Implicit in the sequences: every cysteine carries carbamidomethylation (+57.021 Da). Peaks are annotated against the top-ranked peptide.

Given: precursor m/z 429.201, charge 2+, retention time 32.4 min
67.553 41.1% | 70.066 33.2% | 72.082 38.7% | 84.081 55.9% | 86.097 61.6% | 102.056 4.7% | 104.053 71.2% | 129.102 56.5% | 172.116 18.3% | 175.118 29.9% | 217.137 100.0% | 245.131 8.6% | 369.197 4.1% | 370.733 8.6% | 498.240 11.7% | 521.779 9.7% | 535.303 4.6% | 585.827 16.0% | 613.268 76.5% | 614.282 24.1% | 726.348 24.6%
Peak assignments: {"175.118": "y1 +R", "369.197": "y3 +GH", "498.240": "y4 +E", "613.268": "y5 +D", "726.348": "y6 +L", "245.131": "b2 +ML", "217.137": "a2", "86.097": "imm L/I", "102.056": "imm E", "104.053": "imm M"}
Sequence: MLDEGHR - 0.99
Calculated monoisotopic mass: 856.3861 Da
Matched intensity: 56%
Species: Pseudomonas putida
Observed mass: 856.387 Da

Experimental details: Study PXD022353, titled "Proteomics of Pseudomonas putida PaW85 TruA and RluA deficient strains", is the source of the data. Sampled organism(s): Pseudomonas putida KT2440. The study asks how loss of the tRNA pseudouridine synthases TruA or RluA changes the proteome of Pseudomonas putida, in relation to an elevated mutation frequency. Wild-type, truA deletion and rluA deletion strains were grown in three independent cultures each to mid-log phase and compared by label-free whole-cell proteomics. Sample details: strain: PaW85 (KT2440 isogenic); material: whole cells; genotype: rluA deletion; medium: M9 glucose + casamino acids; time: mid-log phase. Protease: trypsin. Analysis was carried out on LTQ Orbitrap XL.